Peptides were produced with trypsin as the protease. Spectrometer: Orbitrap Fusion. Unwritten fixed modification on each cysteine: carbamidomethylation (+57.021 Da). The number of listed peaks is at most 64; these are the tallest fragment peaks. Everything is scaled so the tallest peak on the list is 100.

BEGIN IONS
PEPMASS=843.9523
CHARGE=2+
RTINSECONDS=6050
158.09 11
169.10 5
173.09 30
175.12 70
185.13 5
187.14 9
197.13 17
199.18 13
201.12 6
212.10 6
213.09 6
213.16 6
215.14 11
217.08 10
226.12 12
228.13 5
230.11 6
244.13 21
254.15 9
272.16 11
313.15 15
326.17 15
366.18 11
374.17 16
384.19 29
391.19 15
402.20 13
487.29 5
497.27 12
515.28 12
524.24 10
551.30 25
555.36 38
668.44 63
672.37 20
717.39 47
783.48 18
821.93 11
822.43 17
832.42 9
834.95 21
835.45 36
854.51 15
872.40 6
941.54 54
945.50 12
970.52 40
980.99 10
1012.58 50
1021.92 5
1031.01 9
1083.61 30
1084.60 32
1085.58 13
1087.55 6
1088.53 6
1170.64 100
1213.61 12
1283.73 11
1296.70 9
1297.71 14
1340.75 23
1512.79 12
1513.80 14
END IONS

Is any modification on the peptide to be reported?
No.

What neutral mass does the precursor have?
It is 1685.890 Da, since (m/z − 1.00728) × 2 gives that value.

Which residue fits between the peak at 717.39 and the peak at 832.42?
A gap of 115.03 fits aspartate (D), residue mass 115.03.

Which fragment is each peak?
175.12 y1 +R; 391.19 y3 +SE; 717.39 y6 +NLV; 832.42 y7 +D; 945.50 y8 +L; 551.30 y9²⁺ +R; 672.37 y11²⁺ +IE; 215.14 b2 +LT; 970.52 b8; 1512.79 b13; 158.09 y1-NH3; 374.17 y3-NH3; 1213.61 y10-NH3; 197.13 b2-H2O; 326.17 b3-H2O; 187.14 a2; 834.95 parent-H2O²⁺; 835.45 parent-NH3²⁺; 1513.80 b13 13C

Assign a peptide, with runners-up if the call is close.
{"LTEIERLDNLVSER": "almost certain, 99%"}
Likely co-fragmented peptide: TAATGISAASADLPALVR (2+, m/z 842.97): 173.09 b2; 244.13 b3; 402.20 b5; 515.28 b6; 555.36 y5; 668.44 y6; 783.48 y7; 854.51 y8; 941.54 y9; 1012.58 y10; 1083.61 y11; 1170.64 y12; 1283.73 y13; 1340.75 y14